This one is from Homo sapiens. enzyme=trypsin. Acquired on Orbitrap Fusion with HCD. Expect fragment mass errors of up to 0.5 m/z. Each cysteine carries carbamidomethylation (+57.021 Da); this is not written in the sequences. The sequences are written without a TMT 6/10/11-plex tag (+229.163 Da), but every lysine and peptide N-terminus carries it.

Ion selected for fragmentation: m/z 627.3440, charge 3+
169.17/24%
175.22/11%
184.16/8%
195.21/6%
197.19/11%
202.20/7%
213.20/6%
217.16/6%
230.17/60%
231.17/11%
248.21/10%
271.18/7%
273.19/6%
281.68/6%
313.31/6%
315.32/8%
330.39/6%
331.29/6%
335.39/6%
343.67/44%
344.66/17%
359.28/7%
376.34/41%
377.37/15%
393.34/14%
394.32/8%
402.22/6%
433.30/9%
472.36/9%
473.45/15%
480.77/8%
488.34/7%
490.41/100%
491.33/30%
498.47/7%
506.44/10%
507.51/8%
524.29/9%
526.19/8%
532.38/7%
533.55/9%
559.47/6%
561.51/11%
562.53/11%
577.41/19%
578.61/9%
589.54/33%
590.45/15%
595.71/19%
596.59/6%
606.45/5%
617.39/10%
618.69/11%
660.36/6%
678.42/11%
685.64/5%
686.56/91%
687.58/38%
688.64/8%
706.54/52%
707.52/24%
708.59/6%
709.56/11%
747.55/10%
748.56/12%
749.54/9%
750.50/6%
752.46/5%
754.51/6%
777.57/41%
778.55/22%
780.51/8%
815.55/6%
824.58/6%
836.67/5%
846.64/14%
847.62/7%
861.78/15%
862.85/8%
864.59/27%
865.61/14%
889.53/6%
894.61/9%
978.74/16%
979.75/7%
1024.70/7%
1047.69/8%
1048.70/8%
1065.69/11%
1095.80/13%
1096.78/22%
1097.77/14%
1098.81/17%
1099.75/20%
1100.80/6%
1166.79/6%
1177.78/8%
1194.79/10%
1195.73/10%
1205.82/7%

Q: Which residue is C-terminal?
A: Lysine (K)

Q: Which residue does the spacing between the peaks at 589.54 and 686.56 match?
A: They sit 97.02 apart, and that matches proline (P) (residue mass 97.05).

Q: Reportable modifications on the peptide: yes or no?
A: The answer is no.

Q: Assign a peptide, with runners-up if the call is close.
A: IFSEASNSEPVNK
Confidence: secure, 99%

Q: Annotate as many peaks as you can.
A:
y1: 376.34
y3: 589.54
y4: 686.56
y5: 815.55
b3: 577.41
b4: 706.54
b5: 777.57
b6: 864.59
b7: 978.74
b8: 1065.69
b8 2+: 533.55
b9: 1194.79
b3-H2O: 559.47
b8-H2O: 1047.69
a1: 315.32
b2-H2O or y2-H2O: 472.36
y2-NH3 or b2-NH3: 473.45
y2 or b2: 490.41
b3 13C: 578.61
y3 13C: 590.45
y4 13C: 687.58
b4 13C: 707.52
b5 13C: 778.55
b6 13C: 865.61
b7 13C: 979.75

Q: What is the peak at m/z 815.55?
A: At m/z 815.55: y5, corresponding to the last 5 residues (EPVNK), charge 1+.

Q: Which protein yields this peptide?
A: Cell growth-regulating nucleolar protein (LYAR, Q9NX58), residues 136 to 148.